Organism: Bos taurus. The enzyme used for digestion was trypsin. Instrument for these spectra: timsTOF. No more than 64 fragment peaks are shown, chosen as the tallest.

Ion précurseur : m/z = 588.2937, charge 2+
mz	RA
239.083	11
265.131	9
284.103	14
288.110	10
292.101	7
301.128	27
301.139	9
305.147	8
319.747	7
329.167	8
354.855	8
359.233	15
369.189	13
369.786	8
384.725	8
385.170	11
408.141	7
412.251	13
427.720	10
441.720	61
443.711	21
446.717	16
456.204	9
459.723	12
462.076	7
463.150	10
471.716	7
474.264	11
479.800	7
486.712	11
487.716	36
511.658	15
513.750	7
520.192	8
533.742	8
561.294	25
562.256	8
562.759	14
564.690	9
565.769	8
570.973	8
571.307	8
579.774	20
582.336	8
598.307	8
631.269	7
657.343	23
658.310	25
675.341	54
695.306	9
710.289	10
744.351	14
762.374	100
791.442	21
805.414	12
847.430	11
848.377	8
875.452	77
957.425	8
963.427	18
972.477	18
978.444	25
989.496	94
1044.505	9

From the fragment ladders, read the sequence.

Converting the precursor at m/z 588.2937 (2+) to neutral mass gives 1174.573 Da.

Series: y; read from: C-terminus; start: water plus a proton (19.018):
y(n) 474.264: +455.246 = residues not identified by this step
y(n) 561.294: +87.030 = S
y(n) 675.341: +114.047 = N
y(n) 762.374: +87.033 = S
y(n) 875.452: +113.078 = L/I
y(n) 989.496: +114.044 = N
Last y ion to whole peptide (MH+): 186.08 = W

These steps get as far as WNLSNS<gap 455.246>, leaving the gaps open. Each L may be isoleucine.

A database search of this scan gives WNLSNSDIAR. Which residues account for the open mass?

DIAR weighs 455.249, for the gap of 455.246.
Whole peptide: calculated 1174.573 Da, measured 1174.573.

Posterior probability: 99%
Identified fragments: y(7)+ 762.374; y(9)+ 989.496; y(8)+ 875.452; y(6)+ 675.341; b(2)+ 301.128; y(5)+ 561.294; y(6)-NH3+ 658.310; parent-NH3++ 579.774; y(9)-NH3+ 972.477; b(2)-NH3+ 284.103; y(4)+ 474.264; y(6)-H2O++ 329.167